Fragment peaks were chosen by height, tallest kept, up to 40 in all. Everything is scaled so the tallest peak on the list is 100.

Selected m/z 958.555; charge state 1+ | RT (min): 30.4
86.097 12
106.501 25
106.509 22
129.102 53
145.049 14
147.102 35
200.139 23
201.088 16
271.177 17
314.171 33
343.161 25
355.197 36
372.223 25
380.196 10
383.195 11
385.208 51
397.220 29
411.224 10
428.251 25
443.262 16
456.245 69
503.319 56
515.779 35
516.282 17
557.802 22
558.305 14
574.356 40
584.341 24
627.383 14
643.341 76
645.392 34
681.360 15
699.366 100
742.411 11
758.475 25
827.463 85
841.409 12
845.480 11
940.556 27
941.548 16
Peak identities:
503.319  y4
574.356  y5 +A
645.392  y6 +A
758.475  y7 +I
201.088  b2 +AE
314.171  b3 +I
385.208  b4 +A
456.245  b5 +A
584.341  b6 +K
699.366  b7 +D
827.463  b8 +K
627.383  y6-18
681.360  b7-18
428.251  a5
200.139  internal AK
271.177  internal AAK
372.223  internal KDK
443.262  internal AKDK
86.097  imm. L/I
Peptide call: AEIAAKDKL [high, 99%]
Mods: none | Chemical formula: C42H75N11O14 | Monoisotopic mass: 957.5495 Da | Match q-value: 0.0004 | Source protein: Transmembrane emp24 domain-containing protein 9 (TMED9, Q9BVK6) | Residues: 153-161 | Observed mass: 957.548 Da

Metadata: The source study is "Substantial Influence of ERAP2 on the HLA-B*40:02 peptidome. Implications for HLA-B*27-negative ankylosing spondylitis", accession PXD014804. Sample species: Homo sapiens. Sample conditions: strain: HMy2.C1R transfected with HLA-B*40:02; material: B lymphoblastoid cells; extract: HLA class I-bound peptides (W6/32 immunoaffinity, acid elution). Which protease was used? None; the peptides were measured undigested. Instrument: Q Exactive; fragmentation: HCD.